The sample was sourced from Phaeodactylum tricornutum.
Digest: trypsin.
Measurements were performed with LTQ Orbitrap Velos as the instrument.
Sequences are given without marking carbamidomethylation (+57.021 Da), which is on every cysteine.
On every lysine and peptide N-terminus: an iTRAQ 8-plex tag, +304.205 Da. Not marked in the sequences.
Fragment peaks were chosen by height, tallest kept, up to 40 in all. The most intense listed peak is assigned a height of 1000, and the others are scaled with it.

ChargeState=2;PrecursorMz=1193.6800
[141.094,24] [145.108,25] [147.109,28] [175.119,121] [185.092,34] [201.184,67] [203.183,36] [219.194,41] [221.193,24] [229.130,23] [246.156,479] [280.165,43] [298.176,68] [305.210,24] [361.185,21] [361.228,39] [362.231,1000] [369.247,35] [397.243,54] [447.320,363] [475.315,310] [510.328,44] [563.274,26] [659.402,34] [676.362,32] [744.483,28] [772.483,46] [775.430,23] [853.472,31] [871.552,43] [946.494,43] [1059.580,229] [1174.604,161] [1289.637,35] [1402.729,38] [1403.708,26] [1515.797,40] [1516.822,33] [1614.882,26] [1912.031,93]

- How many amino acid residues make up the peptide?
  Length: 20 residues.

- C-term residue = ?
  Arginine, written R.

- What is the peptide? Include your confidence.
  #1 GIPSLVLLDDLGNVITTDAR | 99%

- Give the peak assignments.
  175.119,y1
185.092,int. PS
229.130,y2-NH3
246.156,y2
280.165,int. IPS-H2O
298.176,int. IPS
305.210,intact tag
361.185,y3
362.231,b1
397.243,int. PSLV
447.320,a2
475.315,b2
510.328,int. PSLVL
563.274,y5
659.402,b4
676.362,y6
772.483,b5
775.430,y7
871.552,b6
946.494,y9
1059.580,y10
1174.604,y11
1289.637,y12
1402.729,y13
1515.797,y14
1614.882,y15
1912.031,y18

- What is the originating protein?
  Thioredoxin-like fold domain-containing protein (PHATRDRAFT_7528, B7FSI8), residues 86 to 105.

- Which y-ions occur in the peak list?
  y1, y2, y3, y5, y6, y7, y9, y10, y11, y12, y13, y14, y15 and y18.